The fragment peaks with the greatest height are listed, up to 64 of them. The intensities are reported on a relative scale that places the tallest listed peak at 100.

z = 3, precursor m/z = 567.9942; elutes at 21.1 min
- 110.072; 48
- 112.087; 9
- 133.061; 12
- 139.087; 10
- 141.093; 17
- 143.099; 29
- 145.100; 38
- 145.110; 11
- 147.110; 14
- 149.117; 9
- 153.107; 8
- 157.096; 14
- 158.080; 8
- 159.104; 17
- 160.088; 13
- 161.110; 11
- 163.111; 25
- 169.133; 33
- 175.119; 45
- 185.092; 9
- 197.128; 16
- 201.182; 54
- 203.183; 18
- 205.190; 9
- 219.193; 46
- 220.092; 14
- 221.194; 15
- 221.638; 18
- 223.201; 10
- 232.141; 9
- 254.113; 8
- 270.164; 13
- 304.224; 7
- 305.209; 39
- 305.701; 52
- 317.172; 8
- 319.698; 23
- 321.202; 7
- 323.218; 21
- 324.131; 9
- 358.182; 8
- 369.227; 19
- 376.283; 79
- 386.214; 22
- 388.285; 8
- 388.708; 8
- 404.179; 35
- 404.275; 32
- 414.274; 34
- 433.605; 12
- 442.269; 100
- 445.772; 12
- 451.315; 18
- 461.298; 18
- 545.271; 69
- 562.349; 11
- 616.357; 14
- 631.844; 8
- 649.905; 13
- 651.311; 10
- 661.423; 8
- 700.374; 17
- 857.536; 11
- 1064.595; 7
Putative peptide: [iTRAQ8plex]-HPVVEK[iTRAQ8plex]PSSN
How sure: 0.98
Modified residues: an iTRAQ 8-plex tag on the N-terminus and an iTRAQ 8-plex tag on K6 | Elemental formula: C61[13C]14H124N20[15N]2O22 | Calculated monoisotopic mass: 1700.9671 Da | Explained intensity: 25% | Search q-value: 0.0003 | Protein: Putative la-related protein 1-like (C7M84_013687, A0A3R7QI54) | Residues: 580-589 | Taxon: Penaeus vannamei | Neutral mass: 1700.961 Da | Peptide ends: one end was not made by the enzyme | Residues the ladder does not order: V4-K6, P7-S8
Fragment annotation:
imm H: 110.072
y1: 133.061
y2: 220.092
b1^2: 221.638
b2^2: 270.164
b3^2: 319.698
y4: 404.179
a1: 414.274
b1: 442.269
b6^2: 649.905
int(VEK[iTRAQ8plex]): 661.423
int(PVVEK[iTRAQ8plex]): 857.536
y7: 1064.595

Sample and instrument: The origin of the sample is Penaeus vannamei. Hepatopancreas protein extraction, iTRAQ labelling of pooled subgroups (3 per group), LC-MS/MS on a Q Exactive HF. Experimental condition: material: hepatopancreas; treatment: white spot syndrome virus infection; time: 12 h post infection. Enzyme: trypsin. MS used: Q Exactive HF.